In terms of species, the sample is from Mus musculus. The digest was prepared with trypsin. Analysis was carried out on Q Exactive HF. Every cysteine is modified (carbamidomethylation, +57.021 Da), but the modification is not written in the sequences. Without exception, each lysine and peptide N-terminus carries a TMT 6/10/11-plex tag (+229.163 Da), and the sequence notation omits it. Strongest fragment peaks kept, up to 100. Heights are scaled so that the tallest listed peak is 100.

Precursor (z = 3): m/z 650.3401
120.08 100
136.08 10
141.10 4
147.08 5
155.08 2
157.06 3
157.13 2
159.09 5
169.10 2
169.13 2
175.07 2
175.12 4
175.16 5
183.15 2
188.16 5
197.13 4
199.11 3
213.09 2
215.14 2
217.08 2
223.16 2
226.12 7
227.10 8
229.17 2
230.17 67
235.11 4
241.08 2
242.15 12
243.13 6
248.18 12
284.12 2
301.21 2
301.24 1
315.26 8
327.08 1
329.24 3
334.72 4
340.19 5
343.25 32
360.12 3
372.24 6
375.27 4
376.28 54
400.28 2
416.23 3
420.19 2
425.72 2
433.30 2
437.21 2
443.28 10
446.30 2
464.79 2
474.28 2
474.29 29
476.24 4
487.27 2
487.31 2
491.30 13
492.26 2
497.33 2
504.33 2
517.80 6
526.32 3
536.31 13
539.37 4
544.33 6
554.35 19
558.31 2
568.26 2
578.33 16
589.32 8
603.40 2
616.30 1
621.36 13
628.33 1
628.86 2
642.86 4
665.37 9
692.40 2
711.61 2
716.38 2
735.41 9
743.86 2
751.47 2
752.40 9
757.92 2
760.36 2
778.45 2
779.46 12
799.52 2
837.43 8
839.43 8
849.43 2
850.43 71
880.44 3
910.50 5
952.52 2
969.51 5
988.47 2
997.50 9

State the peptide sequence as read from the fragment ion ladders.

The precursor ion at m/z 650.3401 carries charge 3+, so its neutral mass is 1947.998 Da.

In the y series, reading runs from the C-terminus and begins at water plus a proton (19.018):
y1 376.28: +357.26 = K(+229.16)
y2 491.30: +115.02 = D
y3 578.33: +87.03 = S
y4 665.37: +87.04 = S
y5 752.40: +87.03 = S
y6 839.43: +87.03 = S
y7 952.52: +113.09 = L/I
Remaining mass between the last y ion and MH+: 996.49 = an unresolved gap

b ladder, read from the N-terminal end, beginning with a proton (1.007):
b1 343.25: +342.24 = L/I with the terminal +229.16
b2 474.29: +131.04 = M
b3 621.36: +147.07 = F
b4 735.41: +114.05 = N
b5 850.43: +115.02 = D
b6 997.50: +147.07 = F

The match is the peptide LMFNDFLSSSSDK. Its calculated mass is 1948.002 Da. The ladders do not distinguish L from I.

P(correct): 0.99
Interpreted peaks: 376.28 y1+, 491.30 y2+, 578.33 y3+, 665.37 y4+, 752.40 y5+, 839.43 y6+, 952.52 y7+, 343.25 b1+, 474.29 b2+, 621.36 b3+, 735.41 b4+, 850.43 b5+, 997.50 b6+, 474.28 y2-NH3+, 315.26 a1+, 446.30 a2+, 969.51 a6+, 147.08 int SS-CO, 157.06 int SS-H2O, 175.07 int SS, 120.08 Imm-F, 230.17 whole tag